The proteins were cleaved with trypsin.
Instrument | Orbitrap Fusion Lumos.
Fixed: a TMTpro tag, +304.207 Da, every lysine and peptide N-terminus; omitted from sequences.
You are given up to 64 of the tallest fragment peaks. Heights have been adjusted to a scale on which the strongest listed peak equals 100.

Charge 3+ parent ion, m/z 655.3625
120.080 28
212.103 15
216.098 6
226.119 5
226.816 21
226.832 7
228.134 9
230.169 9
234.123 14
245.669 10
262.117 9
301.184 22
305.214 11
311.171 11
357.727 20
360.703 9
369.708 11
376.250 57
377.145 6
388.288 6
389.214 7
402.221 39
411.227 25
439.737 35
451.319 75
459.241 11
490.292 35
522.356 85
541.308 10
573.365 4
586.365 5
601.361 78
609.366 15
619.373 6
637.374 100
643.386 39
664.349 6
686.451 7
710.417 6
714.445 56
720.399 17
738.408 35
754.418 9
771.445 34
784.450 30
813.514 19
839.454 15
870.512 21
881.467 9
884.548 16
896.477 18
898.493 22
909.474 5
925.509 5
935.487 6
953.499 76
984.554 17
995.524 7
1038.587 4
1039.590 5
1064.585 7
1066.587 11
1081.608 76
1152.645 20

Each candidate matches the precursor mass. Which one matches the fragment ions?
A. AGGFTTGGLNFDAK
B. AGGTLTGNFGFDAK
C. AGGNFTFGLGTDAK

A

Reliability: 99%
Assigned peaks: 120.080 is imm F | 216.098 is int(TGG) | 228.134 is int(LN) | 234.123 is int(NF-CO) | 262.117 is int(NF) | 305.214 is tag ion | 376.250 is b1 | 377.145 is int(NFD) | 451.319 is y1 | 490.292 is b3 | 522.356 is y2 | 619.373 is y3-H2O | 710.417 is a5 | 720.399 is b5-H2O | 738.408 is b5 | 784.450 is y4 | 839.454 is b6 | 881.467 is y5-NH3 | 896.477 is b7 | 898.493 is y5 | 925.509 is a8 | 935.487 is b8-H2O | 953.499 is b8 | 1038.587 is a9 | 1039.590 is a9 iso1 | 1066.587 is b9